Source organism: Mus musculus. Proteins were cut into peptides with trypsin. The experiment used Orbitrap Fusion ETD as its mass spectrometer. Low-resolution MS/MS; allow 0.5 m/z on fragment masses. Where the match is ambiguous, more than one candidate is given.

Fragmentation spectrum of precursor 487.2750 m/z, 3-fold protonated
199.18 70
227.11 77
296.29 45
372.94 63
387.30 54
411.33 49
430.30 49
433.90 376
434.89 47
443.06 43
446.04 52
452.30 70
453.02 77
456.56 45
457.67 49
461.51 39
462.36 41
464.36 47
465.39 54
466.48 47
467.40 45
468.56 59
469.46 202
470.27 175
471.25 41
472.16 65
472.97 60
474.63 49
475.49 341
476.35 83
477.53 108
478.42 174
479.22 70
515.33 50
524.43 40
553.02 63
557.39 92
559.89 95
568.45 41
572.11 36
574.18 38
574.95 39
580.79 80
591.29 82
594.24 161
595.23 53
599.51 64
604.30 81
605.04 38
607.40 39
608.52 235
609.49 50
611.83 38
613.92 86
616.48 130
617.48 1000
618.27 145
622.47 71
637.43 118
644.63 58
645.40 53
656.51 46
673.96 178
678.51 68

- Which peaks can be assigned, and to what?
  387.30 -> y3+ | 515.33 -> y4+ | 616.48 -> y5+ | 617.48 -> y11++ | 673.96 -> y12++ | 227.11 -> b2+ | 594.24 -> b11++ | 608.52 -> y11-H2O++

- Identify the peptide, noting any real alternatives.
  LLEDKGTSTQLVR
Confidence: 0.99

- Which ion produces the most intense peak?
  The ion observed at m/z 617.48 is y11++. It represents the last 11 residues (EDKGTSTQLVR), charge 2+.

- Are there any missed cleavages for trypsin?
  1 in total, after K5.

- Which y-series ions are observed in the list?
  y3, y4, y5, y11 and y12.